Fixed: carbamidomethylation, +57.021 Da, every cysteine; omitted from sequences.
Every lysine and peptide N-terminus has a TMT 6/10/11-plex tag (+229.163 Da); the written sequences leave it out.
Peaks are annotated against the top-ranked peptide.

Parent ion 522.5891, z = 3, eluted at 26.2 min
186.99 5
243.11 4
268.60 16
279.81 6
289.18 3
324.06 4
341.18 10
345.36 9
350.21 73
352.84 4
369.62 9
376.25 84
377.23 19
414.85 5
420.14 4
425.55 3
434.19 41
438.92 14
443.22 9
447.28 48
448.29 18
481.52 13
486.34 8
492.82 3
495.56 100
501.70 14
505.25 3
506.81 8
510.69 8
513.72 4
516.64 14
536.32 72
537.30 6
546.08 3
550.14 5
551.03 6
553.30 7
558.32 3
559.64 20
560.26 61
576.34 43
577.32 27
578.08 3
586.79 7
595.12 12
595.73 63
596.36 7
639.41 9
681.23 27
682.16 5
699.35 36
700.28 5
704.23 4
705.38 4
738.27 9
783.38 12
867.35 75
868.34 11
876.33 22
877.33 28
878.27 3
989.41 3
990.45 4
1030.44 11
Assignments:
  376.25 y1 +K
  536.32 y2 +C
  268.60 y2^2
  699.35 y3 +Y
  350.21 y3^2
  414.85 y4^2 +E
  443.22 y5^2 +G
  553.30 b2 +CY
  681.23 b3 +Q
  738.27 b4 +G
  369.62 b4^2
  867.35 b5 +E
  434.19 b5^2
  1030.44 b6 +Y
  595.73 b7^2 +C
  506.81 b6-H2O^2
  586.79 b7-H2O^2
  341.18 b3^2 or y3-H2O^2
  516.64 p-H2O^3
  377.23 y1 13C
  537.30 y2 13C
  682.16 b3 13C
  700.28 y3 13C
  868.34 b5 13C
Proposed peptide: CYQGEYCK, probability 99%
Modifications: only the fixed ones
Molecular formula: C62[13C]8H106N14[15N]2O20S2
Calculated monoisotopic mass: 1564.7420 Da
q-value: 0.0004
From protein: Zinc finger CCCH domain-containing protein 8 (ZC3H8, Q8N5P1)
Protein positions: 258-265

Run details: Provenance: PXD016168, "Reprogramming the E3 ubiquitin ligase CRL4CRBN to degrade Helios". The sample material stems from Homo sapiens. Sample details: run type: fraction series; strain: Jurkat; material: cells; health: T-cell acute lymphoblastic leukemia cell line; time: 4 hours; tmt channels: vehicle (DMSO) x3, ALV1 1 µM, ALV2 1 µM; fraction: 2. The protease used was trypsin. Tandem mass spectra were obtained on Orbitrap Fusion Lumos by means of CID fragmentation. Fragment tolerance: 0.5 m/z.